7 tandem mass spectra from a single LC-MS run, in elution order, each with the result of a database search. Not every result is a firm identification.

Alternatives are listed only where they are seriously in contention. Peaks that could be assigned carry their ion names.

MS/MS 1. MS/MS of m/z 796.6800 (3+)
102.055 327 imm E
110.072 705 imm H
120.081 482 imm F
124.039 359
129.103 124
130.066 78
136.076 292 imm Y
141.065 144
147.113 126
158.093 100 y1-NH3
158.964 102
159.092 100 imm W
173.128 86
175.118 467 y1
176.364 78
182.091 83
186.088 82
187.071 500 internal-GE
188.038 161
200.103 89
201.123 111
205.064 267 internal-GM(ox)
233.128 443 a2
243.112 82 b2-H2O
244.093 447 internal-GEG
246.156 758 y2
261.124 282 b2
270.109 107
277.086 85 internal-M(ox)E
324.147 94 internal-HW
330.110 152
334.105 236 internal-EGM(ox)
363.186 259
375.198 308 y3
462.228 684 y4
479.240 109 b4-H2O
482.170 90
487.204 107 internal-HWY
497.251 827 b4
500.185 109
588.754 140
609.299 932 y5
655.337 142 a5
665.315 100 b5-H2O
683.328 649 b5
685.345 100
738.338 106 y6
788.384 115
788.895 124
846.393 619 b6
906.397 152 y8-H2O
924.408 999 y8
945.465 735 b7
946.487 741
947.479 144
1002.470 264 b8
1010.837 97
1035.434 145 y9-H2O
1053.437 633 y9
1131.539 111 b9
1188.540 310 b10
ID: (ac)-AFVHWYVGEGM(ox)EEGEFSEAR [good]
Calculated monoisotopic mass: 2387.0165 Da | Backbone bonds with an ion: 16 of 19

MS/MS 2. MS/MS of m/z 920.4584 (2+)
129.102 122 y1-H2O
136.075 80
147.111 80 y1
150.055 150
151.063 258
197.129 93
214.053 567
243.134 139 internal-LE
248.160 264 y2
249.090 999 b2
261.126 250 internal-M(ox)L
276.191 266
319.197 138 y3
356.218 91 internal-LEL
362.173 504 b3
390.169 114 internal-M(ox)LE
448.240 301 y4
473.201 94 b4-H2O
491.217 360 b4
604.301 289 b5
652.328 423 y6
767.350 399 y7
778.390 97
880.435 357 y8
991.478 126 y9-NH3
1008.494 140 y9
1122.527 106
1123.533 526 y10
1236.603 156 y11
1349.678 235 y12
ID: TM(ox)LELLN(deam)QLDGFEATK [firm]
Calculated monoisotopic mass: 1838.8972 Da | Backbone bonds with an ion: 13 of 15

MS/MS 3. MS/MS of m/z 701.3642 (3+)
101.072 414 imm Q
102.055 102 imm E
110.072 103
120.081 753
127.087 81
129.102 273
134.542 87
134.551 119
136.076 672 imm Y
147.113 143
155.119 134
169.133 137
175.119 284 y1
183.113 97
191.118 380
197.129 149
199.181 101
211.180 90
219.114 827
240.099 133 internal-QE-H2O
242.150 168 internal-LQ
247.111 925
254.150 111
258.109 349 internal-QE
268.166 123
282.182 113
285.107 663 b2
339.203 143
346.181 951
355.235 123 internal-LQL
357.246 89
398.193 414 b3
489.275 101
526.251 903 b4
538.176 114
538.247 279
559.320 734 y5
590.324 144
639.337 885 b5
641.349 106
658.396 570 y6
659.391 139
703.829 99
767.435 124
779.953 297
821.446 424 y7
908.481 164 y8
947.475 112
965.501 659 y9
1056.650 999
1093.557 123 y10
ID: (+26)-EELQLLQEQGSYVGEVVR [good]
Calculated monoisotopic mass: 2101.0691 Da | Backbone bonds with an ion: 11 of 17

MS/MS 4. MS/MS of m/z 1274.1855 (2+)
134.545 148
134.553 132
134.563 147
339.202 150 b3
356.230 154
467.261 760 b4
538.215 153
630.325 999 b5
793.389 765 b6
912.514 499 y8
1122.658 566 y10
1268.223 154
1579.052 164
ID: (+26)-LAQQYYLVYQEPIPTAQLVQR [tentative]

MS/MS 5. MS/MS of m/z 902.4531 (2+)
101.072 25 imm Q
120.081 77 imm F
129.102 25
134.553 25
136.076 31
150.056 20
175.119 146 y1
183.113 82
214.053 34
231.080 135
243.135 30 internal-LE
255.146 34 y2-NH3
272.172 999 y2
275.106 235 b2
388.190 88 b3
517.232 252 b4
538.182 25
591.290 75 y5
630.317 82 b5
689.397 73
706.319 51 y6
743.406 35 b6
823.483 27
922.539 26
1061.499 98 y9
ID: (ac)-TMLELINQLDGFDPR [good]
Calculated monoisotopic mass: 1802.8873 Da | Backbone bonds with an ion: 9 of 14

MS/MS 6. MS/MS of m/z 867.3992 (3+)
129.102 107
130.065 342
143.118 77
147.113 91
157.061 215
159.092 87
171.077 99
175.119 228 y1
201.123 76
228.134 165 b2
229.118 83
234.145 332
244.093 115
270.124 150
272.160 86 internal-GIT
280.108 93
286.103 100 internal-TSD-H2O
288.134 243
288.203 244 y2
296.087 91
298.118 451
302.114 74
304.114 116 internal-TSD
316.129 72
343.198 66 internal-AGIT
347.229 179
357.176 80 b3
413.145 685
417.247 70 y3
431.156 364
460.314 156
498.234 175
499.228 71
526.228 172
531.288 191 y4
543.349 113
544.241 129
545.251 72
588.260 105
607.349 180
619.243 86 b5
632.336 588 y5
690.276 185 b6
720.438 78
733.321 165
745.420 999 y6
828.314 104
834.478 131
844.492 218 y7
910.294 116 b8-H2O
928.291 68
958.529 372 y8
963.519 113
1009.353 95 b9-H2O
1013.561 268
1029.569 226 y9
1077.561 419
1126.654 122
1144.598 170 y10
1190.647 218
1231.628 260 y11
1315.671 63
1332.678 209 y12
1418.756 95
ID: LNEDM(ox)AC(triox)SVAGITSDANVLTNELR [good]
Calculated monoisotopic mass: 2599.1742 Da | Backbone bonds with an ion: 16 of 23

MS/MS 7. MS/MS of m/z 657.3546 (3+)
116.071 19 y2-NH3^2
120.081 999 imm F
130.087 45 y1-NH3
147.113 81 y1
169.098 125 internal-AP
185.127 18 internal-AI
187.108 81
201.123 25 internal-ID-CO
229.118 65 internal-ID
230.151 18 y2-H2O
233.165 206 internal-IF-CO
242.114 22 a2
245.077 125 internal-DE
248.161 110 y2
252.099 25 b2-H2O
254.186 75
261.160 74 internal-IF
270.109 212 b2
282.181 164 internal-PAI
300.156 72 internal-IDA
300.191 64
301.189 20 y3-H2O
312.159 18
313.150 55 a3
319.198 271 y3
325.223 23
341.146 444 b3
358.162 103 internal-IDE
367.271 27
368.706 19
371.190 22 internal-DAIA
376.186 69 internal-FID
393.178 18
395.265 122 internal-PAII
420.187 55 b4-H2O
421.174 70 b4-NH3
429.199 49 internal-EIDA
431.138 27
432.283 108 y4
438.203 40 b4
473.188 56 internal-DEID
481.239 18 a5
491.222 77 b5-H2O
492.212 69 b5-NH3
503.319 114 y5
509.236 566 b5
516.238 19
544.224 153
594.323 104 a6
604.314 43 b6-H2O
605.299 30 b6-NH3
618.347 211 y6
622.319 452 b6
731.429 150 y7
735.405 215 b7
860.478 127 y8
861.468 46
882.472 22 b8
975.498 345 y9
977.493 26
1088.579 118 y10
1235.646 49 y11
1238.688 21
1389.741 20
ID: (+26)-ENAPAIIFIDEIDAIATK [good]
Calculated monoisotopic mass: 1969.0408 Da | Backbone bonds with an ion: 16 of 17

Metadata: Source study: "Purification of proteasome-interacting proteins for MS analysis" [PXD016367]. The sample comes from Homo sapiens. Formaldehyde cross-linking, lysis with bortezomib, anti-FLAG agarose pull-down, 3xFLAG peptide elution, decrosslinking in LDS buffer, short SDS-PAGE, in-gel trypsin digestion, LC-MS/MS on Q Exactive. Recorded for this sample: strain: HCT116; material: cells; genotype: PSMD6-EGFP-3xFLAG knock-in (homozygous); treatment: formaldehyde cross-linking 0.2%; extract: anti-FLAG pull-down, FLAG peptide elution. Protease: trypsin. MS/MS on Q Exactive, fragmentation by HCD.